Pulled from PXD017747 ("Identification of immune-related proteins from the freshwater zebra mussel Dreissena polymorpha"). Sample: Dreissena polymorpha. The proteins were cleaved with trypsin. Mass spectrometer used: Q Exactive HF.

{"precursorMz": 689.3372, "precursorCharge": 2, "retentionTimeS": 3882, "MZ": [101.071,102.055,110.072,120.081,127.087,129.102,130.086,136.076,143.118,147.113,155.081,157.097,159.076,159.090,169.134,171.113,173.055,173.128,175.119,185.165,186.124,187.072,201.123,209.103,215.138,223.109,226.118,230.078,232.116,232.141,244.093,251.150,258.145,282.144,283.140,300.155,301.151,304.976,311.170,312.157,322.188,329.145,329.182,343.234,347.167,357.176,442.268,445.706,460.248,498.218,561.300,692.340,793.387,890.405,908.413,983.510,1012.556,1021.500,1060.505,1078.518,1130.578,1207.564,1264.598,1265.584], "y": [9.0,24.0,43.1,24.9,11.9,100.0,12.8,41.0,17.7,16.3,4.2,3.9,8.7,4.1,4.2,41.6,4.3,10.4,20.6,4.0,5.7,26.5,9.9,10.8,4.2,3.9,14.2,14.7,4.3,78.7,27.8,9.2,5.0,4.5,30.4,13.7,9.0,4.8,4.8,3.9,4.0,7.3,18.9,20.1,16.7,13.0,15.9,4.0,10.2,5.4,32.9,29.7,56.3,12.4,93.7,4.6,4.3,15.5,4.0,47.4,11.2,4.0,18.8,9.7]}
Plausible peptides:
1. LGEGLDTMTLDGR | 99%
Chemical formula: C56H96N16O22S
Calculated monoisotopic mass: 1376.6606 Da
Error: -0.5 ppm
Matched intensity: 55%
Bond coverage: 11 of 12
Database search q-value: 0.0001
Order taken from the database: L1-G2
Fragment annotation: 102.055 = Imm-E, 143.118 = a2, 159.076 = int GE-28, 171.113 = b2, 173.055 = int DG, 175.119 = y1, 187.072 = int GE, 215.138 = int TL, 232.141 = y2, 244.093 = int GEG, 282.144 = b3-18, 300.155 = b3, 329.182 = a4, 347.167 = y3, 357.176 = b4, 445.706 = y8-18(2+), 460.248 = y4, 561.300 = y5, 692.340 = y6, 793.387 = y7, 890.405 = y8-18, 908.413 = y8, 1021.500 = y9, 1060.505 = y10-18, 1078.518 = y10, 1207.564 = y11